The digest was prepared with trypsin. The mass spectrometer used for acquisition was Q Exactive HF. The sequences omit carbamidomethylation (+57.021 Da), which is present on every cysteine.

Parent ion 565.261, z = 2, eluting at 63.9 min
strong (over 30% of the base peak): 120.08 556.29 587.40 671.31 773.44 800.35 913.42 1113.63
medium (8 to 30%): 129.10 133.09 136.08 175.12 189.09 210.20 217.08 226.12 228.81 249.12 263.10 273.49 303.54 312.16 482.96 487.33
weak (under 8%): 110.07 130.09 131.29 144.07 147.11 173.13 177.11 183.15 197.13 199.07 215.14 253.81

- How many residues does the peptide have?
  A total of 9 residues.

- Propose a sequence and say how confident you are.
  DTLEDFFSR (prob. 0.99)

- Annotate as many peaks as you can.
  175.12 (y_1+); 556.29 (y_4+); 671.31 (y_5+); 800.35 (y_6+); 217.08 (b_2+); 199.07 (b_2-H2O+); 312.16 (b_3-H2O+); 189.09 (a_2+); 197.13 (internal TL-H2O); 215.14 (internal TL); 263.10 (internal DF); 120.08 (immonium F)

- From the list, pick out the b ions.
  b2.

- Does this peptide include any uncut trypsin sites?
  It has none.

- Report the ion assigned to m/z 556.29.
  m/z 556.29 = y_4+; the last 4 residues (FFSR), charge 1+.

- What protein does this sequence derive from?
  Divinyl chlorophyllide a 8-vinyl-reductase, chloroplastic (CHLRE_01g042800v5, A8HMQ3), residues 387 to 395.